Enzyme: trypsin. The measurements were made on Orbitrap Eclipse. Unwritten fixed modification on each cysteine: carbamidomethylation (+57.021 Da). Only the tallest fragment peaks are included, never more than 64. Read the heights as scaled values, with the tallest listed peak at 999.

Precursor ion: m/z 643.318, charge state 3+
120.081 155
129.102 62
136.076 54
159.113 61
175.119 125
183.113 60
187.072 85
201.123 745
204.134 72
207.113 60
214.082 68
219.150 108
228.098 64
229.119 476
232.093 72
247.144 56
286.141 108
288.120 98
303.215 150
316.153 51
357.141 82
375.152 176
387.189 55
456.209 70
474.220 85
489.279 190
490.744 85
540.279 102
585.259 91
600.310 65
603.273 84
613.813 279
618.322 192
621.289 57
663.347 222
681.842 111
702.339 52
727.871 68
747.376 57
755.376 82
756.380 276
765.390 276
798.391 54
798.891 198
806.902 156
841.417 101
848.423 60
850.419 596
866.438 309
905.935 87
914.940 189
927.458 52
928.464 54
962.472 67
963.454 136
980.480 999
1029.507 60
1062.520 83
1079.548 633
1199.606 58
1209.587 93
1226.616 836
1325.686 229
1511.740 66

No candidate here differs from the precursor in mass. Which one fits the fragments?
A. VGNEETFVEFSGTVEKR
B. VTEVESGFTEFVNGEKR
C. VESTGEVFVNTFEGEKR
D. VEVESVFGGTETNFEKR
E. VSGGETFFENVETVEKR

Best fit: C
Match counts for b and y ions: 3 for A, 10 for B, 24 for C, 5 for D and 3 for E.

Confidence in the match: high
Explained peaks: 120.08 is immonium F; 175.12 is y(1); 187.07 is internal GE; 201.12 is a(2); 219.15 is internal VF-CO; 229.12 is b(2); 247.14 is internal VF; 286.14 is internal GEV; 288.12 is internal TGE; 303.22 is y(2); 316.15 is b(3); 375.15 is internal ESTG; 387.19 is internal TGEV; 456.21 is b(5)-H2O; 474.22 is b(5); 489.28 is y(4); 490.74 is y(8)++; 540.28 is y(9)++; 600.31 is y(5)-H2O; 613.81 is y(10)++; 618.32 is y(5); 663.35 is y(11)++; 727.87 is y(12)++; 747.38 is y(6)-H2O; 756.38 is y(13)++; 765.39 is y(6); 798.39 is y(14)-NH3++; 806.90 is y(14)++; 841.42 is y(15)-H2O++; 848.42 is y(7)-H2O; 850.42 is y(15)++; 866.44 is y(7); 905.94 is y(16)-H2O++; 914.94 is y(16)++; 962.47 is y(8)-H2O; 963.45 is y(8)-NH3; 980.48 is y(8); 1062.52 is b(10); 1079.55 is y(9); 1209.59 is y(10)-NH3; 1226.62 is y(10); 1325.69 is y(11); 1511.74 is y(13)